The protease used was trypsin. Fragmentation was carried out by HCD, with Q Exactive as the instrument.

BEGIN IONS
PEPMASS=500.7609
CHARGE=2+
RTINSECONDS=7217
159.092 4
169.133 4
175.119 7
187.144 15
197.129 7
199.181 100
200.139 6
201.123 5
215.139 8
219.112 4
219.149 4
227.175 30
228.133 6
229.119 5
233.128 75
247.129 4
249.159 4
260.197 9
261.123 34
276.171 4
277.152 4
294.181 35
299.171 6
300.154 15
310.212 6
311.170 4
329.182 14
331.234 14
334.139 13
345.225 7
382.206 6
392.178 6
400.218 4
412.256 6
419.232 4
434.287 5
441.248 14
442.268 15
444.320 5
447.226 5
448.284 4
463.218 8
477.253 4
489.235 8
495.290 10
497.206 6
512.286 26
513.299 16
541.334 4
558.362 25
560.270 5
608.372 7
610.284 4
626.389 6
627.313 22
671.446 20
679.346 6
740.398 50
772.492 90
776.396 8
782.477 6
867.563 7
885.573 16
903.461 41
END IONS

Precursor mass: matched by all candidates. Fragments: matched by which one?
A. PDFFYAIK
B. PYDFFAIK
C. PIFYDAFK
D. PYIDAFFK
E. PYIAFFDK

Answer D: PYIDAFFK. Series b and y, matched ions: 3 for A, 5 for B, 2 for C, 9 for D and 4 for E.

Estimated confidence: 99%
Matched peaks: 294.181 (y2); 441.248 (y3); 512.286 (y4); 627.313 (y5); 740.398 (y6); 903.461 (y7); 261.123 (b2); 489.235 (b4); 560.270 (b5); 276.171 (y2-H2O); 277.152 (y2-NH3); 610.284 (y5-NH3); 233.128 (a2); 300.154 (int IDA); 334.139 (int DAF); 392.178 (int YID); 447.226 (int IDAF); 463.218 (int YIDA)